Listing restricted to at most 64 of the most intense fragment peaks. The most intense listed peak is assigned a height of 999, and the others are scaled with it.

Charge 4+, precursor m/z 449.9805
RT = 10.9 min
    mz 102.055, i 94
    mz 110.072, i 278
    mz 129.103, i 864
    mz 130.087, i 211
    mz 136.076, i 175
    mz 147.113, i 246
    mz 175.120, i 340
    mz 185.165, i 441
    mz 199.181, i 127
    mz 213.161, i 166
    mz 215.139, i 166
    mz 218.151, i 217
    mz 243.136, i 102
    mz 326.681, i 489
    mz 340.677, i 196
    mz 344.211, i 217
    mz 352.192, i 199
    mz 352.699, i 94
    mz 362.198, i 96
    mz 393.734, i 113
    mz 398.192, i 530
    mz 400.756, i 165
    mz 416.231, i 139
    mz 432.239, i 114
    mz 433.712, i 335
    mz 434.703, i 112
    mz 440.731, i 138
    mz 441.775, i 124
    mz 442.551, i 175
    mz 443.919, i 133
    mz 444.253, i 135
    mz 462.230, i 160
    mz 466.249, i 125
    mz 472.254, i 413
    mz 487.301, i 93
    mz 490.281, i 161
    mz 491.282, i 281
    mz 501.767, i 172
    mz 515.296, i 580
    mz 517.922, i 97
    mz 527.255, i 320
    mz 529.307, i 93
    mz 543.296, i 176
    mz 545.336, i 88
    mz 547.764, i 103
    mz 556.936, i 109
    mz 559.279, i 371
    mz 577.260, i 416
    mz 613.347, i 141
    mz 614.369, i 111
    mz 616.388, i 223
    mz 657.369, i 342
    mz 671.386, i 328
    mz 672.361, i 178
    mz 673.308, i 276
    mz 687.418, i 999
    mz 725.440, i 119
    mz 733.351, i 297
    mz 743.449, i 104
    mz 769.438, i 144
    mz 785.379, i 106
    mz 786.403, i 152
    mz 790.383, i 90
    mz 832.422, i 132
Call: SLRDAHDAVEERAEAK
How sure: high
Mods: none | Elemental formula: C73H121N25O28 | Calculated monoisotopic mass: 1795.8813 Da | Mass error: +6.4 ppm | Intensity explained: 40% | Backbone bonds with an ion: 9 of 15 | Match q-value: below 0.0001 | Taxon: Nitratidesulfovibrio vulgaris | Precursor neutral mass: 1795.893 Da | Stretches of unproven order: S1-D4, E11-E14
Peak identities:
imm. E 102.055
imm. H 110.072
y1-H2O 129.103
y1-NH3 130.087
y1 147.113
y2 218.151
b6^2+ 340.677
y6^2+ 352.192
b7^2+ 398.192
b8^2+ 433.712
y12^3+ 442.551
y8^2+ 466.249
b4 472.254
y9^2+ 501.767
a5 515.296
b14^3+ 527.255
b5 543.296
b10^2+ 547.764
y10^2+ 559.279
b14^2+ 790.383
y7 832.422

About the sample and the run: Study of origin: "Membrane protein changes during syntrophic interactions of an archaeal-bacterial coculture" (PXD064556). Organisms in this study: Nitratidesulfovibrio vulgaris str. Hildenborough and Methanococcus maripaludis S2. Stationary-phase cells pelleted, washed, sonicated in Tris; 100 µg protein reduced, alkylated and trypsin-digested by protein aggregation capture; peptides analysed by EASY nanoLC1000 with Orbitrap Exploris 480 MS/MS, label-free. Sample conditions: material: whole cells; medium: CCMA medium, anaerobic, 37 °C; time: stationary phase. Proteins were cut into peptides with trypsin. Instrument used: Orbitrap Exploris 480. Fragmentation used: HCD.